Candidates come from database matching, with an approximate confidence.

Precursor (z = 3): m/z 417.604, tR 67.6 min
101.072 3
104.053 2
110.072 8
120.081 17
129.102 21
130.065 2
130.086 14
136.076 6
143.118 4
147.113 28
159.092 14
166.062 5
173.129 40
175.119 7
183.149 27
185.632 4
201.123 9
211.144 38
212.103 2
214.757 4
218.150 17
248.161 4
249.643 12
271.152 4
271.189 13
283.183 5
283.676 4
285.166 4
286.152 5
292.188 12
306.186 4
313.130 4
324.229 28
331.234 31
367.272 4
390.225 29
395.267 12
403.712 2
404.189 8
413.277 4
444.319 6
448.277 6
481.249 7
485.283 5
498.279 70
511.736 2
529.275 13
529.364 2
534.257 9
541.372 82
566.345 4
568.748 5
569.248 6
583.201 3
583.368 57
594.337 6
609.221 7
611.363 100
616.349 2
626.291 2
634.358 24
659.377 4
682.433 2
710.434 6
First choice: QRVNIVPILAK
Chance of being right: 0.99
Competing matches: nothing close
Formula: C57H103N17O14
Calculated monoisotopic mass: 1249.7870 Da
Cleavages seen: 8 of 10
Protein match: Septin-4 (Septin4, P28661)
Cleavage: one end was not made by the enzyme
Order not fixed by the main ion series: Q1-R2, V3-N4
Assignments: 101.072 is a1, 129.102 is y1-H2O, 130.086 is y1-NH3, 147.113 is y1, 183.149 is internal-PI-CO, 201.123 is y2-NH3, 211.144 is internal-PI, 218.150 is y2, 249.643 is b4²⁺, 271.189 is y5²⁺, 285.166 is b2, 306.186 is b5²⁺, 324.229 is internal-PIL, 331.234 is y3, 395.267 is internal-PILA, 444.319 is y4, 481.249 is b4-NH3, 498.279 is b4, 541.372 is y5, 583.368 is a5, 594.337 is b5-NH3, 611.363 is b5, 682.433 is a6, 710.434 is b6

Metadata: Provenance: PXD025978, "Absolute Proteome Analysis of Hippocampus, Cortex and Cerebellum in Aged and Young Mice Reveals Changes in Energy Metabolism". The sample originates from Mus musculus. The sample: strain: C57BL/10J; extract: SDS lysate, MED FASP LysC and trypsin digest. Digestion protease: trypsin. Spectra were acquired by HCD fragmentation; the instrument was Q Exactive HF.